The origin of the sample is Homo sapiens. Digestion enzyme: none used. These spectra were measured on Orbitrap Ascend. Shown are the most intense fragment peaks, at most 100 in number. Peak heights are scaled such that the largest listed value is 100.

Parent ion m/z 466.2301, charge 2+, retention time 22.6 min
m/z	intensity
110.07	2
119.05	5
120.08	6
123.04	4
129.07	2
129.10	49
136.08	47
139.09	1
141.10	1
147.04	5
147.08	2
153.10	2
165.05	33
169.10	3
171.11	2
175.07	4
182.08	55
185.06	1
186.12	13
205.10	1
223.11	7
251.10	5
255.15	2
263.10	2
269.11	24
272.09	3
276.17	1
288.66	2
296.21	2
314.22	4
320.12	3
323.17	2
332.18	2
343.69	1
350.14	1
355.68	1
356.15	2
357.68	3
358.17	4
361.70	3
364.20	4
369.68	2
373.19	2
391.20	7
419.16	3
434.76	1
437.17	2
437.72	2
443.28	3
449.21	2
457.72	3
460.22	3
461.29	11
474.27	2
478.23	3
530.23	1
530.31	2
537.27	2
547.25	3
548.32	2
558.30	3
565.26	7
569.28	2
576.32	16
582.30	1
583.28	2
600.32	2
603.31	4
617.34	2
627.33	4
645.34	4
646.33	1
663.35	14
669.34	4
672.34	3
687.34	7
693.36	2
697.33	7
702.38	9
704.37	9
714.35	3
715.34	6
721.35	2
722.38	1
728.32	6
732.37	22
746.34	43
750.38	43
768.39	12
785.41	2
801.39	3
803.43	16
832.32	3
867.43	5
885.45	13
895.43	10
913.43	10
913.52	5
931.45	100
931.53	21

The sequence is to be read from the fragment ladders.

Precursor: m/z 466.2301; charge: 2+; neutral mass: 930.446 Da.

The y ions, taken from the C-terminus, build up from water plus a proton (19.018):
y1 182.08: +163.06 = Y
y2 269.11: +87.03 = S
y3 356.15: +87.04 = S
y 746.34: +390.19 = a gap (residues unknown)
Intact peptide (MH+) less the final y ion: 185.11 = a gap that may be G + K (this step gives no order)

b-ion ladder, read starting at the N-terminus, from a single proton (1.007):
b2 186.12: +185.11 = a gap that may be G + K (this step gives no order)
b3 314.22: +128.10 = K
b4 461.29: +147.07 = F
b5 576.32: +115.03 = D
b6 663.35: +87.03 = S
b7 750.38: +87.03 = S
From: last b ion; to: whole peptide (MH+ - H2O); difference: 163.06 = Y

From these steps alone: (185.11 Da)KFDSSY.

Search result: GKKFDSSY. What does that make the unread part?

Gap 185.11 -> GK (185.116)
Calculated mass 930.445 Da; observed 930.446 Da.

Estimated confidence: very strong, 99%
Peak labels: 120.08 [imm F], 136.08 [imm Y], 147.08 [internal SS-CO], 169.10 [b2-NH3], 175.07 [internal SS], 182.08 [y1], 186.12 [b2], 251.10 [y2-H2O], 263.10 [internal FD], 269.11 [y2], 276.17 [internal KF], 288.66 [b5++], 296.21 [b3-H2O], 314.22 [b3], 323.17 [b6-H2O++], 332.18 [b6++], 350.14 [internal FDS], 356.15 [y3], 391.20 [internal KFD], 437.17 [internal FDSS], 437.72 [y7++], 443.28 [b4-H2O], 457.72 [p-NH3++], 461.29 [b4], 478.23 [internal KFDS], 548.32 [a5], 558.30 [b5-H2O], 576.32 [b5], 645.34 [b6-H2O], 663.35 [b6], 728.32 [y6-H2O], 732.37 [b7-H2O], 746.34 [y6], 750.38 [b7], 931.45 [p]